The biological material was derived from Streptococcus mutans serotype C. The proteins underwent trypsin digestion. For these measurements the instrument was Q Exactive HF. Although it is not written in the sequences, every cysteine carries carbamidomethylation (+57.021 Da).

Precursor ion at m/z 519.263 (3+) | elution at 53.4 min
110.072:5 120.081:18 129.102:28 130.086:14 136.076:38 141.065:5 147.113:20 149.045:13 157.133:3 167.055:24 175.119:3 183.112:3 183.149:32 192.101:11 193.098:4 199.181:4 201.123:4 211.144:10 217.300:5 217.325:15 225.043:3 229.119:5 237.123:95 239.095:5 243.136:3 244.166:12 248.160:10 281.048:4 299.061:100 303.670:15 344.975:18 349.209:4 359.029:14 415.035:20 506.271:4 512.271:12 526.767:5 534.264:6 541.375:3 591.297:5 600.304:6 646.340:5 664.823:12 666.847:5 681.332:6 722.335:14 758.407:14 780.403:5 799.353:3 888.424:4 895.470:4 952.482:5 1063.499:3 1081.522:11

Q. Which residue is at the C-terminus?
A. K, lysine.

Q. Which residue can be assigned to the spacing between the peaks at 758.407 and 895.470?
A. The match is histidine (H): gap 137.063, residue mass 137.059.

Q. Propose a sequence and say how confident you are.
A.
1. TYPLEGHFVYTTK	secure, 99%

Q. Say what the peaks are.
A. 110.072 [imm H], 120.081 [imm F], 129.102 [y1-H2O], 130.086 [y1-NH3], 136.076 [imm Y], 147.113 [y1], 237.123 [a2], 248.160 [y2], 349.209 [y3], 512.271 [y4], 534.264 [internal PLEGH], 646.340 [y11++], 681.332 [internal PLEGHF], 758.407 [y6], 895.470 [y7], 952.482 [y8], 1081.522 [y9]